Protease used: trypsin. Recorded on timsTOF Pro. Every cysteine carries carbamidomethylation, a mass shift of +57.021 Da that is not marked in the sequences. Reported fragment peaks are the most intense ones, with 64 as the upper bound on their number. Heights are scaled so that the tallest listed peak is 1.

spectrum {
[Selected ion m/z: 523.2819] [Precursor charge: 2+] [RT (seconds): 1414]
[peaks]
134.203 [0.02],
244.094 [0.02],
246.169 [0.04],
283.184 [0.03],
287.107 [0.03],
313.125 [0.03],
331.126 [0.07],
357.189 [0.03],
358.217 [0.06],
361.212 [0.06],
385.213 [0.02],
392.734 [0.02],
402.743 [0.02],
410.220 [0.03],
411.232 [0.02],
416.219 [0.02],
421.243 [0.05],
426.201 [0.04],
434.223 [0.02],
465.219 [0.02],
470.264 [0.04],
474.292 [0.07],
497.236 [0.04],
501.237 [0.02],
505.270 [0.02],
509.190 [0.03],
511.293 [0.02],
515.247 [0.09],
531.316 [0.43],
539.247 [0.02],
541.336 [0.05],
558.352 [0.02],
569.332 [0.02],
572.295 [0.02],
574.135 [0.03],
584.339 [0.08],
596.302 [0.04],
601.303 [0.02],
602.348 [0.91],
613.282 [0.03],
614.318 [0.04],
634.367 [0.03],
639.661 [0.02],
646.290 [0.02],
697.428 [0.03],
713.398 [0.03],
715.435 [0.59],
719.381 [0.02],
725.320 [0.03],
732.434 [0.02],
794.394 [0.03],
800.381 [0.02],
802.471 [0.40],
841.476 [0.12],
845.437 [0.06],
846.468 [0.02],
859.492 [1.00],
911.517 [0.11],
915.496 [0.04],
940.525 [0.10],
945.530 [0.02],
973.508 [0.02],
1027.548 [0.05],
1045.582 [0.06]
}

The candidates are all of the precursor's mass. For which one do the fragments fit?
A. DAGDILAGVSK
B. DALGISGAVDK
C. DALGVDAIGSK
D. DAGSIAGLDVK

It's D: DAGSIAGLDVK. Counting the matched b and y ions gives 3 for A, 4 for B, 1 for C and 11 for D.

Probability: 99%
What each peak is: b3 = 244.094; b4 = 331.126; y3 = 361.212; y8-18(2+) = 392.734; y9-18(2+) = 421.243; b5-18 = 426.201; y4 = 474.292; b6-18 = 497.236; b6 = 515.247; y5 = 531.316; y6-18 = 584.339; y6 = 602.348; y7-18 = 697.428; y7 = 715.435; b9 = 800.381; y8 = 802.471; y9-18 = 841.476; y9 = 859.492